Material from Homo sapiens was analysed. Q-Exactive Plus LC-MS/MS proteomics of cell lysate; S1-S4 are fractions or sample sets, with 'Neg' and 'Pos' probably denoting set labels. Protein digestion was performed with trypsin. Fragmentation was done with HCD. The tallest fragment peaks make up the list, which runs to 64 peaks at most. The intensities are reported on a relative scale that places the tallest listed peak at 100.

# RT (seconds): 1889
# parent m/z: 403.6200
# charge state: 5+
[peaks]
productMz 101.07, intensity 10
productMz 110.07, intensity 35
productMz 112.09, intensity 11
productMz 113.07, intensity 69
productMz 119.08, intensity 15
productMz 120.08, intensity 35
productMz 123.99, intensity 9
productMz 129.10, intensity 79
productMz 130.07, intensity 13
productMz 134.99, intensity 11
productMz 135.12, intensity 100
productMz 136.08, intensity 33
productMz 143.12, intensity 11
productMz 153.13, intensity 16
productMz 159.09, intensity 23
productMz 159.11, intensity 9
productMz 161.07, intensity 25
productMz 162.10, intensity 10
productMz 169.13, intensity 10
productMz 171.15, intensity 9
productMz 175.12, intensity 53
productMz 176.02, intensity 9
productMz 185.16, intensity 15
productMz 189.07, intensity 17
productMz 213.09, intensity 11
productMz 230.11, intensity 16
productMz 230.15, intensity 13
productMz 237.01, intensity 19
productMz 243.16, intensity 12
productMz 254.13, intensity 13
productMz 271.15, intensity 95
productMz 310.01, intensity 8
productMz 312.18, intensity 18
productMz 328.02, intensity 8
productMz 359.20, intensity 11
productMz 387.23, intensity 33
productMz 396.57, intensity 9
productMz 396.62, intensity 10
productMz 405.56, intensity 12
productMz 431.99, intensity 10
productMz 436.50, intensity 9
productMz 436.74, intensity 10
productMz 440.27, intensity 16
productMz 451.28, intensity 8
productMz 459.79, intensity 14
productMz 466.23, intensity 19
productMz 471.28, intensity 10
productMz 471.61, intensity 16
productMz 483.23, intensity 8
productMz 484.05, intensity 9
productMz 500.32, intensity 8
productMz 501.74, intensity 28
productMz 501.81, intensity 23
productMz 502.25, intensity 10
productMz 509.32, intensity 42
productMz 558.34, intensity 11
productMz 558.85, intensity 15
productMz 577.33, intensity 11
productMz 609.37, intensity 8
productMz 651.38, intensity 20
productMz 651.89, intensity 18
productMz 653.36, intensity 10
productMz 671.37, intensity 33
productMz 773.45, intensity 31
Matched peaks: 271.15 b2; 175.12 y1; 110.07 immonium H; 387.23 y6^2+; 773.45 y6; 159.09 immonium W; 651.38 y10^2+; 312.18 y2; 440.27 y3; 558.85 y9^2+ 13C; 254.13 b2-NH3; 243.16 a2; 112.09 immonium R-NH3; 558.34 y9^2+; 577.33 y4; 483.23 b4; 451.28 y7^2+
Best hit: RNPDTQ(deam)WITKPVHKHR
Certainty: 95%
Other candidates: none found
Modifications: deamidation on Q6
Molecular formula: C89H140N30O24
Calculated mass: 2013.0657 Da
Protein match: Large ribosomal subunit protein eL15 (RPL15, P61313)
Observed mass: 2013.064 Da
Residues the ladder does not order: R1-N2, P3-D4, T5-Q6, I8-T9, P11-V12